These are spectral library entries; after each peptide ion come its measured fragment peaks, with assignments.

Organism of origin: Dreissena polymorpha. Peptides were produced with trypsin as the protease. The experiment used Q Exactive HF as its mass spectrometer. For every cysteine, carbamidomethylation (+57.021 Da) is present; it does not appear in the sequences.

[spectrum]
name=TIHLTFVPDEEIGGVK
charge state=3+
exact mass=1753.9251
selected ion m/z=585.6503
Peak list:
129.102 <0.87> (y1-H2O)
130.086 <0.25> (y1-NH3)
136.076 <0.55>
147.113 <0.50> (y1)
159.076 <0.37>
159.091 <0.28>
175.119 <0.59>
185.093 <0.16> (int. PD-CO)
187.071 <0.32>
201.123 <0.15>
213.087 <0.44> (int. PD)
214.252 <0.38>
215.140 <0.14> (b2)
244.092 <0.86>
251.150 <0.46> (int. IH)
315.130 <0.62>
334.185 <0.28> (b3-H2O)
342.128 <0.15> (int. PDE)
352.198 <0.77> (b3)
360.225 <0.48> (y4)
379.199 <0.14>
397.207 <0.36>
465.281 <0.16> (b4)
471.171 <0.36> (int. PDEE)
472.240 <0.64> (y9++)
473.306 <0.32> (y5)
525.303 <0.26>
548.318 <0.30> (b5-H2O)
563.783 <0.28>
566.329 <0.32> (b5)
589.300 <0.37>
602.350 <0.28> (y6)
671.417 <0.43>
695.387 <0.62> (b6-H2O)
713.393 <0.38> (b6)
731.401 <0.45> (y7)
742.456 <1.00>
846.423 <0.69> (y8)
855.546 <0.42>
943.468 <0.91> (y9)
Estimated probability: 99%

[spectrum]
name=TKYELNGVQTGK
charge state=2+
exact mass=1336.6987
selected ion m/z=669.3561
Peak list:
129.102 <1.00> (y1-H2O)
136.076 <0.03> (imm. Y)
147.112 <0.04> (y1)
155.116 <0.02>
186.123 <0.04> (y2-H2O)
204.134 <0.08> (y2)
212.139 <0.08> (b2-H2O)
230.150 <0.21> (b2)
293.114 <0.07> (int. YE)
305.182 <0.13> (y3)
320.158 <0.03>
393.212 <0.07> (b3)
416.214 <0.04> (y4-NH3)
433.239 <0.11> (y4)
462.159 <0.02>
589.329 <0.09> (y6)
618.831 <0.03> (y11++)
703.373 <0.11> (y7)
816.462 <0.09> (y8)
945.499 <0.11> (y9)
1108.565 <0.26> (y10)
Estimated probability: 99%

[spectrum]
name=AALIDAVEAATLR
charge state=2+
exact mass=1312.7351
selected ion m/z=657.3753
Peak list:
101.071 <0.15>
102.055 <0.05> (imm. E)
104.053 <0.05>
110.072 <0.43>
120.081 <0.61>
129.102 <0.46>
130.065 <0.08>
136.076 <0.24>
143.082 <0.14> (b2)
143.118 <0.06>
147.113 <0.12>
157.133 <0.05>
158.093 <0.05> (y1-NH3)
159.091 <0.34>
175.119 <0.39> (y1)
183.150 <0.06>
185.164 <0.08>
199.180 <0.20>
201.124 <0.07> (int. ID-CO)
211.144 <0.24>
213.087 <0.06>
217.135 <0.06>
229.117 <0.06> (int. ID)
256.165 <0.55> (b3)
288.202 <0.07> (y2)
342.205 <0.05> (int. LID)
460.287 <0.06> (y4)
531.325 <0.23> (y5)
537.316 <0.05>
551.329 <0.13>
591.276 <0.05>
597.297 <0.07>
660.371 <0.35> (y6)
668.338 <0.20>
759.435 <0.24> (y7)
781.415 <0.08>
830.471 <0.41> (y8)
852.468 <0.06>
945.502 <1.00> (y9)
1058.584 <0.31> (y10)
Estimated probability: 99%